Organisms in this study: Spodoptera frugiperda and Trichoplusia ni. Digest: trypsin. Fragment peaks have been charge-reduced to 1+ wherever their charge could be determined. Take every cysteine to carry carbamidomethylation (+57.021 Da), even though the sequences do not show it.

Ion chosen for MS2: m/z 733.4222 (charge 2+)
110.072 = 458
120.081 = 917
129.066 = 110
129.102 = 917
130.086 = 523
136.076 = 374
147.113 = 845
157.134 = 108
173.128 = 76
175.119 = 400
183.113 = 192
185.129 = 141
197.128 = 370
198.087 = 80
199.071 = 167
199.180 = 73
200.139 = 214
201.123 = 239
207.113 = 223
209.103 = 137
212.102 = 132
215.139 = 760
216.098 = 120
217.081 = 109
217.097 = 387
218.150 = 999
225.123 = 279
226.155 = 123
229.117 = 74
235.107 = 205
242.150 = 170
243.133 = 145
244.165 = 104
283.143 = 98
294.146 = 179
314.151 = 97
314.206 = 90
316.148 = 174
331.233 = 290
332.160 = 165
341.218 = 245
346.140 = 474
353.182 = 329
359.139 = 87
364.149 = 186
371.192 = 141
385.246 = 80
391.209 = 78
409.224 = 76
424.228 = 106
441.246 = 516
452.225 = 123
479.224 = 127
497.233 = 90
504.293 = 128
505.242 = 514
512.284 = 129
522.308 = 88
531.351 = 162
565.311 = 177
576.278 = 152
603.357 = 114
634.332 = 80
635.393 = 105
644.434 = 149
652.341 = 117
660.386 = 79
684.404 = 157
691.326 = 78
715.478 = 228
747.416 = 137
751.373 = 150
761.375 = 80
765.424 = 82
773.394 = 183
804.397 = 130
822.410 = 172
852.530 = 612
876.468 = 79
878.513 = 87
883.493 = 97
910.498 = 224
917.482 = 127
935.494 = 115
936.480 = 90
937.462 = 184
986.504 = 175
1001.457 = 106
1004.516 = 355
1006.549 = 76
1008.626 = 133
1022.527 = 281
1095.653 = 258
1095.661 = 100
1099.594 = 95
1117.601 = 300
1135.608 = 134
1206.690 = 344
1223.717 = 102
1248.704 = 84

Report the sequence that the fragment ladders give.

The precursor has m/z 733.4222 and charge 2+, which gives a neutral mass of 1464.830 Da.

y-ion series, C-terminus onward, starting at 19.018 (water plus a proton):
y1 147.113: +128.095 = K
y2 218.150: +71.037 = A
y3 331.233: +113.083 = L/I
y5 531.351: +200.118 = tentatively L/I + S, or T + V, order unknown
y6 644.434: +113.083 = L/I
y7 715.478: +71.044 = A
y8 852.530: +137.052 = H
y(n) 1008.626: +156.096 = tentatively R, or G + V, order unknown
y(n) 1095.653: +87.027 = S
y(n) 1223.717: +128.064 = Q
Subtracting the last y ion from MH+: 242.12 = tentatively E + L/I, or K + N, or N + Q, order unknown

b ions in order from the N-terminus, measured from a proton (1.007):
b2 243.133: +242.126 = tentatively E + L/I, or K + N, order unknown
b3 371.192: +128.059 = Q
b(n) 751.373: +380.181 = a gap that this step does not resolve
b(n) 822.410: +71.037 = A
b(n) 935.494: +113.084 = L/I
b(n) 1022.527: +87.033 = S
b(n) 1135.608: +113.081 = L/I
b(n) 1248.704: +113.096 = L/I
From the end of the b ladder to the whole peptide (MH+, less water): 199.12 = tentatively A + K, order unknown

Putting the steps together: [242.126]QS[156.096]HALSLLAK. This is not a full sequence. Each L may be isoleucine.

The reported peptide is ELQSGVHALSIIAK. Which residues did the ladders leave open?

Gap 242.126 -> EL (242.127)
Gap 156.096 -> GV (156.090)
Total: 1464.830 Da calculated, 1464.830 Da from the precursor.

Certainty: 99%
Marked peaks: imm H at 110.072; y1-H2O at 129.102; y1-NH3 at 130.086; y1 at 147.113; int. AL-CO at 157.134; int. AL at 185.129; int. QS-H2O at 198.087; y2-H2O at 200.139; y2-NH3 at 201.123; int. HA at 209.103; a2 at 215.139; int. QS at 216.098; y2 at 218.150; b2-H2O at 225.123; int. LQ at 242.150; b2 at 243.133; y3-NH3 at 314.206; y3 at 331.233; b3-H2O at 353.182; b3 at 371.192; int. ALSI at 385.246; b5-H2O at 497.233; y5 at 531.351; y12-H2O^2 at 603.357; y6 at 644.434; y13-NH3^2 at 660.386; y7 at 715.478; b7 at 751.373; b8-H2O at 804.397; b8 at 822.410; y8 at 852.530; b9-H2O at 917.482; b9 at 935.494; b10-H2O at 1004.516; y10 at 1008.626; b10 at 1022.527; y11 at 1095.653; b11-H2O at 1117.601; b11 at 1135.608; y12-NH3 at 1206.690; y12 at 1223.717; b12 at 1248.704